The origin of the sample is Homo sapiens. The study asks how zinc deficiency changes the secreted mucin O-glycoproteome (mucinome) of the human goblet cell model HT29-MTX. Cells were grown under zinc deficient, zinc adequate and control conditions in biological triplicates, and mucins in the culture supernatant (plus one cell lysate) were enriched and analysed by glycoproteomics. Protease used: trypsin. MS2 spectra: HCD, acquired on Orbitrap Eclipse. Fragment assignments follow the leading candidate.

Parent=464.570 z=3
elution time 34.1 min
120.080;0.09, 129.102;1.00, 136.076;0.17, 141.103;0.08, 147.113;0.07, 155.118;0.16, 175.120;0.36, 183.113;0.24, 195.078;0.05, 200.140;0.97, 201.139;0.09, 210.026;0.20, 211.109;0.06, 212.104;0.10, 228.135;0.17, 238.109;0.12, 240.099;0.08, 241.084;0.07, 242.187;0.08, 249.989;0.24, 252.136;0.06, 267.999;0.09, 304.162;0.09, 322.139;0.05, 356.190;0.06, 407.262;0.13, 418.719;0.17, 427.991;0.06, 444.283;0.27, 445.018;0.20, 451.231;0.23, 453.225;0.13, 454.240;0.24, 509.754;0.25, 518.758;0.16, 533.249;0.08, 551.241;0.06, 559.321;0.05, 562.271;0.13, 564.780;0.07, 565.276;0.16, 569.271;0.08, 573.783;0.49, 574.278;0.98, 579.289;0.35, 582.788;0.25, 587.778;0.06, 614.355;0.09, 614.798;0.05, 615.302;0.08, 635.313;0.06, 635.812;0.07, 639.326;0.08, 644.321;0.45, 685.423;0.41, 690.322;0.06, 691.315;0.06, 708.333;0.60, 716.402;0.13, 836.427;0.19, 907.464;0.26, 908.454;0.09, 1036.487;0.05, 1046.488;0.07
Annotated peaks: Imm-F 120.080, y1 175.120, a2 200.140, b2-NH3 211.109, b2 228.135, y2 304.162, b3 356.190, y6^2 418.719, y3 451.231, y7^2 454.240, y8-H2O^2 509.754, y8^2 518.758, y9-H2O^2 573.783, y9-NH3^2 574.278, y4 579.289, y9^2 582.788, y10^2 639.326, y5-H2O 690.322, y5-NH3 691.315, y5 708.333, y6 836.427, y7 907.464
Proposed sequence: NLQEAKEQFER
Match confidence: almost certain, 99%
Calculated monoisotopic mass: 1390.6841 Da
Bond coverage: 10 of 10
Source protein: Keratin, type I cytoskeletal 20 (KRT20, P35900)
Residues: 253-263
Stretches of unproven order: none